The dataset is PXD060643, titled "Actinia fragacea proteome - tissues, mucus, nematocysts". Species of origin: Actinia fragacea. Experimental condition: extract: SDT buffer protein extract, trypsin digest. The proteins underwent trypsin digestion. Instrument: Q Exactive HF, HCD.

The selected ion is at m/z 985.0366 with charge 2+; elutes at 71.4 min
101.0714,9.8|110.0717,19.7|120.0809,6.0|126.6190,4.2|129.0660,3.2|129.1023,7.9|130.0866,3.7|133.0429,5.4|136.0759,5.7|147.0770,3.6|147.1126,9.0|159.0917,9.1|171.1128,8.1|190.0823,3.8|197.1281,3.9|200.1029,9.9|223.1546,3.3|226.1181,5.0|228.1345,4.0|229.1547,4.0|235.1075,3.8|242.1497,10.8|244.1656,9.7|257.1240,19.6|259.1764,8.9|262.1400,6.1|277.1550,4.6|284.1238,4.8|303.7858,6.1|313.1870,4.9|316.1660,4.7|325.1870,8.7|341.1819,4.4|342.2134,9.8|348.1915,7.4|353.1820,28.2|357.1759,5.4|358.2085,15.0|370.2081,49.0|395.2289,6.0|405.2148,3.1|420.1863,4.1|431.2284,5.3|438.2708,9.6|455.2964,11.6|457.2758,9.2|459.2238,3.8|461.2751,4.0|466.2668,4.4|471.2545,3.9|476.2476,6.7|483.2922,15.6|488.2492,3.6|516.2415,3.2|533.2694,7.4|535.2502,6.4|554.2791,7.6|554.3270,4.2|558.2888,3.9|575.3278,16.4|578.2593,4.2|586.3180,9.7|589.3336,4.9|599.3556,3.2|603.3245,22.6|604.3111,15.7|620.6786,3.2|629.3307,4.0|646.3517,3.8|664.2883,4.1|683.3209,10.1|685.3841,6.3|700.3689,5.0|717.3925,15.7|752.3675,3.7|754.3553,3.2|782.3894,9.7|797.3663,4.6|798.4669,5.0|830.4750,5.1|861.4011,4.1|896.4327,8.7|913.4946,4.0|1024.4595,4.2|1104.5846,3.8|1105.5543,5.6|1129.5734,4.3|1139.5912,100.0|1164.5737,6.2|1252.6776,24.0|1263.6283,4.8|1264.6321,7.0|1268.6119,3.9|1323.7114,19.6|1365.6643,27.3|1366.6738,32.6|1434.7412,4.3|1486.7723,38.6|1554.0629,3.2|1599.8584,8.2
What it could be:
1. IGAQIYALPEDLVEVNPK (75%)
2. something else (25%)
Marked peaks:
147.1126	y(1)
244.1656	y(2)
358.2085	y(3)
457.2758	y(4)
586.3180	y(5)
685.3841	y(6)
798.4669	y(7)
913.4946	y(8)
1139.5912	y(10)
1252.6776	y(11)
1323.7114	y(12)
1486.7723	y(13)
1599.8584	y(14)
171.1128	b(2)
242.1497	b(3)
370.2081	b(4)
483.2922	b(5)
646.3517	b(6)
717.3925	b(7)
830.4750	b(8)
129.1023	y(1)-H2O
130.0866	y(1)-NH3
341.1819	y(3)-NH3
353.1820	b(4)-NH3
466.2668	b(5)-NH3
629.3307	b(6)-NH3
700.3689	b(7)-NH3
342.2134	a(4)
455.2964	a(5)
129.0660	int(GA)
200.1029	int(AQ)
235.1075	int(YA)
257.1240	int(GAQ)
277.1550	int(IY)
313.1870	int(AQI)
348.1915	int(IYA)
405.2148	int(QIY)
461.2751	int(IYAL)
476.2476	int(AQIY)
554.2791	int(PEDLV)
683.3209	int(PEDLVE)
101.0714	immonium Q
136.0759	immonium Y